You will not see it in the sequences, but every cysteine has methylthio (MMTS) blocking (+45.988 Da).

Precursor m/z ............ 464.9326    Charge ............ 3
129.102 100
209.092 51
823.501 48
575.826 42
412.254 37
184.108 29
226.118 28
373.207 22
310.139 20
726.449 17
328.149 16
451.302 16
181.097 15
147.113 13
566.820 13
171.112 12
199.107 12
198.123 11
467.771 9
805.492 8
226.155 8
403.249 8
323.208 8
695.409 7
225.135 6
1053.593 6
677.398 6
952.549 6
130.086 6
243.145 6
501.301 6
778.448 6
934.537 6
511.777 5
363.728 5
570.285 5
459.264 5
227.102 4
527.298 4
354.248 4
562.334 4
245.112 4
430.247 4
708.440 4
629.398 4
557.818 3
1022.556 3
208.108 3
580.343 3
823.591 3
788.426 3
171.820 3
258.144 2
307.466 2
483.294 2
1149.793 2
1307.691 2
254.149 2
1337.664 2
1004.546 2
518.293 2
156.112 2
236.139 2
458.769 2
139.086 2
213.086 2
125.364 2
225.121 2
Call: NKPTEPPKKPEK [very high]
Modified residues: none; Elemental formula: C62H105N17O19; Matched intensity: 83%; Cleavages seen: 9 of 11; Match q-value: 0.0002; Order not shown by the fragments: N1-K2, P10-E11
Peaks accounted for:
129.102,y(1)-H2O
130.086,y(1)-NH3
147.113,y(1)
171.112,PT-CO internal
181.097,PT-H2O internal
199.107,PT internal
209.092,EP-H2O internal
225.135,b(2)-H2O
226.118,b(2)-NH3
226.155,KP internal
227.102,EP internal
243.145,b(2)
258.144,y(2)-H2O
310.139,PTE-H2O internal
323.208,PPK internal
328.149,PTE internal
354.248,PKK internal
363.728,y(6)++
373.207,y(3)
403.249,y(7)-H2O++
412.254,y(7)++
451.302,PPKK internal
467.771,y(8)-H2O++
483.294,y(4)-H2O
501.301,y(4)
518.293,y(9)-H2O++
527.298,y(9)++
566.820,y(10)-H2O++
570.285,b(5)
575.826,y(10)++
580.343,PKKPE internal
629.398,y(5)
677.398,PPKKPE internal
708.440,y(6)-H2O
726.449,y(6)
805.492,y(7)-H2O
823.501,y(7)
934.537,y(8)-H2O
952.549,y(8)
1053.593,y(9)

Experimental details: The sample was taken from Marchantia polymorpha. Proteolytic enzyme: trypsin. Acquired on Orbitrap Exploris 480 with HCD.